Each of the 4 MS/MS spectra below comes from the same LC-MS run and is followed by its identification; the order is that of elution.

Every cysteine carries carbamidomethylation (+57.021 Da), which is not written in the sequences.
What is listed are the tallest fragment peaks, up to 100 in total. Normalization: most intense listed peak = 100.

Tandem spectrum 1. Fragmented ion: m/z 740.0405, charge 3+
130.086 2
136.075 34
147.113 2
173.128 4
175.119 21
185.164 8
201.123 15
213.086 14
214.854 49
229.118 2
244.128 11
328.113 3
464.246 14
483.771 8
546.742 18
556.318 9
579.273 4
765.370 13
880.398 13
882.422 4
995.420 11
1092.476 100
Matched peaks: y1 +R 175.119 | y4 +STT 464.246 | y5 +D 579.273 | y7 +SV 765.370 | y8 +D 880.398 | y9 +D 995.420 | y10 +P 1092.476 | y10^2 546.742 | b2-NH3 213.086 | b8-NH3 882.422 | internal PDD 328.113
ID: QTEGKIQNLLPDDSVDSTTR picked at isotope +1
Confidence in the match: 0.90
Competing matches: nothing close

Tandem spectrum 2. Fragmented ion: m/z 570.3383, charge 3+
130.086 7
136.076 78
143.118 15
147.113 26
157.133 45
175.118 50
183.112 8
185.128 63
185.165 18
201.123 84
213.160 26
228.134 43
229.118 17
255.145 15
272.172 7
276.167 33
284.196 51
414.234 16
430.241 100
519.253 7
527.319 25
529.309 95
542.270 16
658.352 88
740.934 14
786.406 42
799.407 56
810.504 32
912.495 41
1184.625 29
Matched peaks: y1 +R 175.118 | y2 +P 272.172 | y4 +GT 430.241 | y5 +V 529.309 | y6 +Q(+0.98) 658.352 | y7 +Q 786.406 | y11 1184.625 | b2 +IA 185.128 | b3 +V 284.196 | b8 810.504 | y2-NH3 255.145 | a2 157.133 | internal VL-CO 185.165 | internal Q(+0.98)V-CO 201.123 | internal VL 213.160 | internal Q(+0.98)V 229.118 | internal LKDG 414.234
ID: IAVLKDGLLQQ(+0.98)VGTPR
Confidence in the match: 0.98
Competing matches: nothing close

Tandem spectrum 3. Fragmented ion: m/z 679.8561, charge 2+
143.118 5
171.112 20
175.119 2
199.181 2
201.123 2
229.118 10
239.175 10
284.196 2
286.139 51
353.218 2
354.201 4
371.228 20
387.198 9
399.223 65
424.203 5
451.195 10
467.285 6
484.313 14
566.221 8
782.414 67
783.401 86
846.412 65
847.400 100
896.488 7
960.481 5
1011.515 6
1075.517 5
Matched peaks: y1 +R 175.119 | y3 +M(+15.99)Q(+0.98) 451.195 | y4 +N(+0.98) 566.221 | y7 +PAL 847.400 | y7^2 424.203 | y8 +L 960.481 | y9 +D 1075.517 | b2 +IG 171.112 | b3 +L 284.196 | b4 +D 399.223 | y3-CH4SO 387.198 | y7-CH4SO 783.401 | y9-CH4SO 1011.515 | a2 143.118 | a4 371.228 | internal GLD 286.139
ID: IGLDLPALN(+0.98)M(+15.99)Q(+0.98)R
Confidence in the match: 0.99
Competing matches: nothing close

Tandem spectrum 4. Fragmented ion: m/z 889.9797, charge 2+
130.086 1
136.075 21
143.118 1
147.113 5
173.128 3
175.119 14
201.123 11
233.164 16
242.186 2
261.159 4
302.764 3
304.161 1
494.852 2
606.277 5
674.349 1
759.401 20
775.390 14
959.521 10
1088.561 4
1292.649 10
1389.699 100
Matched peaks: y1 +R 175.119 | y2 +E 304.161 | y6 674.349 | y7 +T 775.390 | y9 +AI 959.521 | y10 +E 1088.561 | y12 +GF 1292.649 | y13 +P 1389.699 | y14^2 +K 759.401 | b2 +FL 261.159 | a2 233.164 | internal LK 242.186
ID: FLKPGFEAITAAVEER picked at isotope +1
Confidence in the match: 0.99
Competing matches: nothing close

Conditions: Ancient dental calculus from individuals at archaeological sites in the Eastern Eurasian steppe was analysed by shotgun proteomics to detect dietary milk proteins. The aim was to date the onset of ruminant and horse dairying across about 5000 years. The sample: organism: Homo sapiens (ancient); material: dental calculus; extract: demineralized, SP3 protein extraction. Digestion was done with trypsin. Spectra from Q Exactive.